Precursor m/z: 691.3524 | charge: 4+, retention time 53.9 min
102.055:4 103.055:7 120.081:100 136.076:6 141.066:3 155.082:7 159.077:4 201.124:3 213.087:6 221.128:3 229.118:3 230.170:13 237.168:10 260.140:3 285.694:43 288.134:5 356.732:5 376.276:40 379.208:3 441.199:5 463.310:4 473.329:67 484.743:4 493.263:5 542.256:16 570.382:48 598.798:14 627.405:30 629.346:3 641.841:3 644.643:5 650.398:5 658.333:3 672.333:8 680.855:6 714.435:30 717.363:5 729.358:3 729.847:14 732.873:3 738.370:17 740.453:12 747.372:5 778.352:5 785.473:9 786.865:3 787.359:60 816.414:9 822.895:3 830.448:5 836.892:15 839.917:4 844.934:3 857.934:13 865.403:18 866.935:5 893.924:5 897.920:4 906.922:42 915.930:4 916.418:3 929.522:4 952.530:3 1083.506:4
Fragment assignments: 120.081 (imm. F), 141.066 (internal GT-H2O), 155.082 (internal GP), 159.077 (internal GT), 201.124 (internal LD-CO), 229.118 (internal LD), 230.170 (whole tag), 237.168 (y2++), 285.694 (y3++), 376.276 (y1), 379.208 (b5-H3PO4++), 473.329 (y2), 484.743 (b6++), 493.263 (b7-H3PO4++), 542.256 (b7++), 570.382 (y3), 598.798 (b8++), 627.405 (y4), 672.333 (b9++), 680.855 (b10-H3PO4++), 714.435 (y5), 729.847 (b10++), 738.370 (b11-H3PO4++), 778.352 (b11-H2O++), 785.473 (y6), 787.359 (b11++), 816.414 (b13-H3PO4++), 836.892 (b12++), 865.403 (b13++), 866.935 (b14-H3PO4++), 906.922 (b14-H2O++), 915.930 (b14++), 1083.506 (b7)
Ranked matches:
1. (tmt)-SSRS(ph)QLDLFDDVGTFASGPPK(tmt) (low)
2. (tmt)-SS(ph)RSQLDLFDDVGTFASGPPK(tmt) (low)
3. (tmt)-S(ph)SRSQLDLFDDVGTFASGPPK(tmt) (very low)
Source protein: ADP-ribosylation factor GTPase-activating protein 2 (Arfgap2, Q99K28); Protein's organism: Mus musculus

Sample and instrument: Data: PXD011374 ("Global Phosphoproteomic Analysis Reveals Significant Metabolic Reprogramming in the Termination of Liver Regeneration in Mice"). This sample is of Mus musculus origin. Sample details: material: liver; extract: phosphopeptides (IMAC enrichment). Digestion: trypsin. Which instrument and fragmentation? Q Exactive Plus and HCD.